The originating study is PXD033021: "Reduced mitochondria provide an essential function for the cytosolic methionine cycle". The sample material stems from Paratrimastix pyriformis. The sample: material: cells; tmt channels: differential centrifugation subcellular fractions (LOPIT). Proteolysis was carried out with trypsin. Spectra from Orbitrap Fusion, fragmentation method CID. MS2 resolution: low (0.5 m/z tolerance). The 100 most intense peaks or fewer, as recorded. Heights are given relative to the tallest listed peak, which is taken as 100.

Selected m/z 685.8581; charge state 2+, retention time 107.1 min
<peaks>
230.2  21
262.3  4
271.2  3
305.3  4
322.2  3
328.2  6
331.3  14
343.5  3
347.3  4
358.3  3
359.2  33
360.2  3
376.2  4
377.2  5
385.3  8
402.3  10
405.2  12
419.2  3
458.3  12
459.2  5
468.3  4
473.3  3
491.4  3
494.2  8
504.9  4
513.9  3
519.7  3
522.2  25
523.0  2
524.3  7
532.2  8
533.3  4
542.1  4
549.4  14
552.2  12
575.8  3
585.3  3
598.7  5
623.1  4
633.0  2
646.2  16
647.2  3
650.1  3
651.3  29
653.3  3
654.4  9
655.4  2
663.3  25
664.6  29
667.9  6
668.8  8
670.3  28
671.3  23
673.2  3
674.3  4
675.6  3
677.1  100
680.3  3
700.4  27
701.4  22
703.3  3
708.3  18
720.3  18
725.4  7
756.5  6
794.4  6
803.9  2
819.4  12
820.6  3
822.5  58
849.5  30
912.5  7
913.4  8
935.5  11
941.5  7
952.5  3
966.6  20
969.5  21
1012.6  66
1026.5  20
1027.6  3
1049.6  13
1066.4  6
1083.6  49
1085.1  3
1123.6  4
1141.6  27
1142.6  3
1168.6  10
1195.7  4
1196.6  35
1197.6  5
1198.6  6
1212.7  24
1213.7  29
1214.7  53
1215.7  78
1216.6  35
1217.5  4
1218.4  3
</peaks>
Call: (tmt)-EYWNFGGIR (prob. 99%)
Modified residues: a TMT 6/10/11-plex tag on the N-terminus; Formula: C62[13C]4H92N15[15N]O16; Calculated monoisotopic mass: 1369.6982 Da; Cleavages seen: 8 of 8; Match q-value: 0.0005; Precursor neutral mass: 1369.702 Da; Stretches of unproven order: none
Fragment assignments: [(402.3, "y4"), (549.4, "y5"), (663.3, "y6"), (849.5, "y7"), (1012.6, "y8"), (359.2, "b1"), (522.2, "b2"), (708.3, "b3"), (822.5, "b4"), (969.5, "b5"), (1026.5, "b6"), (1083.6, "b7"), (1196.6, "b8"), (271.2, "y2-NH3"), (328.2, "y3-NH3"), (385.3, "y4-NH3"), (952.5, "b5-NH3"), (331.3, "a1"), (494.2, "a2"), (794.4, "a4"), (1168.6, "a8"), (677.1, "prec-H2O++"), (360.2, "b1 13C"), (1027.6, "b6 13C"), (1197.6, "b8 13C")]